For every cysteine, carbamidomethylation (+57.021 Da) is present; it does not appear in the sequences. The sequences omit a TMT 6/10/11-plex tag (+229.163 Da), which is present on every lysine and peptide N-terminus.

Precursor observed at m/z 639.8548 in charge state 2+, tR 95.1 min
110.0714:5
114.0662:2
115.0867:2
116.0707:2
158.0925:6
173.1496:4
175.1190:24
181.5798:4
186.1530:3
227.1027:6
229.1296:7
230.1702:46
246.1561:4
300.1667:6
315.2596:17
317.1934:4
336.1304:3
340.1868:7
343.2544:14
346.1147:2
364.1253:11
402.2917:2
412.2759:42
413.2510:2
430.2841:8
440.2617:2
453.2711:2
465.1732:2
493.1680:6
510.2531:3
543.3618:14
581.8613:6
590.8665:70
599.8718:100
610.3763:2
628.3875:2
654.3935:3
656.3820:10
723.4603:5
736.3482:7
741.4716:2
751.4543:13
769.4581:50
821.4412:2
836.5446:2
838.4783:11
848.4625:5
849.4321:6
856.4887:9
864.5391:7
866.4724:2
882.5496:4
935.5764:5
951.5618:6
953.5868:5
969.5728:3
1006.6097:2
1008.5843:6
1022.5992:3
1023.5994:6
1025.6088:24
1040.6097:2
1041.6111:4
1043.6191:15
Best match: IS[+79.9663]PEILAAR (99%)
PTMs: phosphorylation on S2
Precursor mass error: +0.2 ppm
Source protein: Nascent polypeptide-associated complex subunit beta (PF3D7_1426100, Q8ILK2)
Species: Plasmodium falciparum
Precursor neutral mass: 1277.695 Da
Order not shown by the fragments: P3-E4
Marked peaks:
m/z 158.0925: y1-NH3
m/z 175.1190: y1
m/z 227.1027: int(PE)
m/z 229.1296: y2-NH3
m/z 230.1702: intact tag
m/z 246.1561: y2
m/z 300.1667: y3-NH3
m/z 315.2596: a1
m/z 317.1934: y3
m/z 340.1868: int(PEI)
m/z 343.2544: b1
m/z 412.2759: b2-H3PO4
m/z 413.2510: y4-NH3
m/z 453.2711: int(PEIL)
m/z 510.2531: b2
m/z 543.3618: y5
m/z 590.8665: parent-H3PO4(2+)
m/z 654.3935: y6-H2O
m/z 736.3482: b4
m/z 751.4543: b5-H3PO4
m/z 769.4581: y7
m/z 821.4412: a5
m/z 838.4783: y8-H3PO4
m/z 849.4321: b5
m/z 864.5391: b6-H3PO4
m/z 935.5764: b7-H3PO4
m/z 1006.6097: b8-H3PO4

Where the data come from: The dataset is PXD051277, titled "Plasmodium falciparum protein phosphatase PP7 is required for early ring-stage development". The sample comes from Plasmodium falciparum 3D7. Recorded for this sample: strain: 3D7 DiCre PP7-HA:loxP; material: schizonts (saponin-lysed parasite pellet); medium: RPMI 1640 with Albumax II in human erythrocytes; extract: SMOAC phosphopeptide enrichment, basic reversed-phase fractionation; tmt channels: vehicle (DMSO) vs rapamycin-induced PP7 disruption, 5 each; fraction: fraction 4. Proteins were digested with trypsin. The measurements used Orbitrap Eclipse as the mass spectrometer and HCD for fragmentation.